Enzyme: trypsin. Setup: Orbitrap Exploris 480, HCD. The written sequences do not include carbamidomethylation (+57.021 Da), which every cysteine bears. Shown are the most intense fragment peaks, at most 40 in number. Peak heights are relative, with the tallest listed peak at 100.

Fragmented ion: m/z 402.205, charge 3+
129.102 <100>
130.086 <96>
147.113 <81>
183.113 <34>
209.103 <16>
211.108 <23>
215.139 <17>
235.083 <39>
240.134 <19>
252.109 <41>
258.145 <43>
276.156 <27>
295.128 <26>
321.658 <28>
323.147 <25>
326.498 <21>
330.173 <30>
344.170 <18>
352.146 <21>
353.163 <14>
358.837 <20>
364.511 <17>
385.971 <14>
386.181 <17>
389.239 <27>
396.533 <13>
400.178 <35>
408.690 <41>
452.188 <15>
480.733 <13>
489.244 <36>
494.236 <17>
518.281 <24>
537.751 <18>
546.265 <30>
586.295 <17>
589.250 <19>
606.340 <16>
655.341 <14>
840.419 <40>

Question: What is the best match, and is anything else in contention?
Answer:
1. LNHANHELEK, probability 99%

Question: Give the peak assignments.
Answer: 147.11 = y1 | 276.16 = y2 | 389.24 = y3 | 518.28 = y4 | 655.34 = y5 | 840.42 = y7 | 489.24 = y8(2+) | 326.50 = y8(3+) | 546.27 = y9(2+) | 364.51 = y9(3+) | 344.17 = b6(2+) | 408.69 = b7(2+) | 129.10 = y1-H2O | 130.09 = y1-NH3 | 258.15 = y2-H2O | 480.73 = y8-NH3(2+) | 537.75 = y9-NH3(2+) | 211.11 = b2-NH3 | 400.18 = b7-NH3(2+) | 396.53 = precursor-NH3(3+) | 209.10 = internal HA | 252.11 = internal NH | 323.15 = internal NHA | 452.19 = internal ANHE | 494.24 = internal NHEL